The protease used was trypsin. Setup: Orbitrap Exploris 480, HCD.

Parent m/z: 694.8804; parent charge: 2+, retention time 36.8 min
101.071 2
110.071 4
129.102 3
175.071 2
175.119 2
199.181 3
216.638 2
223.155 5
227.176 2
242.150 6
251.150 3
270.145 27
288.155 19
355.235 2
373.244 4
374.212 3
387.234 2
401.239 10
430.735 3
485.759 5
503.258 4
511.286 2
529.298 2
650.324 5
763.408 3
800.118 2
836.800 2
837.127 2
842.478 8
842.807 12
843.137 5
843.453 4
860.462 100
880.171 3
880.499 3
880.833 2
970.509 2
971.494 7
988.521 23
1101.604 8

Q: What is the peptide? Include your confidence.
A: SSLLQPLFEQAR (99%)

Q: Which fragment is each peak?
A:
101.071	immonium Q
175.071	b2
175.119	y1
199.181	internal-LL-28
227.176	internal-LL
242.150	internal-LQ
270.145	b3-18
288.155	b3
355.235	internal-LLQ
373.244	a4
374.212	y3
401.239	b4
430.735	y7(2+)
485.759	y8-18(2+)
503.258	y4
511.286	b5-18
529.298	b5
650.324	y5
763.408	y6
860.462	y7
970.509	y8-18
971.494	y8-17
988.521	y8
1101.604	y9

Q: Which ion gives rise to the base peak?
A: The signal at m/z 860.462 corresponds to y7, namely the last 7 residues (PLFEQAR), charge 1+.

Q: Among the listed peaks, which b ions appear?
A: b2, b3, b4 and b5.

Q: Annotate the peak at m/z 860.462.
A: The ion y7 accounts for m/z 860.462: the last 7 residues (PLFEQAR), charge 1+.